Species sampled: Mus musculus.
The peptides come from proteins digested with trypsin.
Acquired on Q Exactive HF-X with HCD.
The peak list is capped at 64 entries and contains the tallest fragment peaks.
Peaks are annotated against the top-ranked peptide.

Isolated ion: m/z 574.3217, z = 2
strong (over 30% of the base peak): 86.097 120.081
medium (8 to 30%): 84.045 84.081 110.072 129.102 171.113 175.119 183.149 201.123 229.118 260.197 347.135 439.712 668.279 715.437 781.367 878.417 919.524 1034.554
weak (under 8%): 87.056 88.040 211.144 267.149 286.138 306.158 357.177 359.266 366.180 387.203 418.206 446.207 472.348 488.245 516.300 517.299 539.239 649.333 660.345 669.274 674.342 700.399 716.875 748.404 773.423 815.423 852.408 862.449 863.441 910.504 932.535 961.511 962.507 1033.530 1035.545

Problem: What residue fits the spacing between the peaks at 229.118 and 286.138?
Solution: A residue mass of 57.021, that of glycine (G), matches the observed gap of 57.020.

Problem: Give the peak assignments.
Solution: y2 = 260.197 | y3 = 359.266 | y4 = 472.348 | y6 = 715.437 | y8 = 919.524 | y9 = 1034.554 | b2 = 229.118 | b3 = 286.138 | y1-H2O = 129.102 | a2 = 201.123 | NEL internal = 357.177 | Imm-E-H2O = 84.045 | Imm-K-NH3 = 84.081 | Imm-L/I = 86.097 | Imm-N = 87.056 | Imm-D = 88.040 | Imm-F = 120.081

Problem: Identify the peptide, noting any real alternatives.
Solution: LDGFNELVIK, probability 99%
Apparently also in the isolation window: GLVPIECFNR/2 at m/z 574.30, with b2 = 171.113 | y1 = 175.119 | y4 = 539.239 | y5 = 668.279 | y6 = 781.367 | y7 = 878.417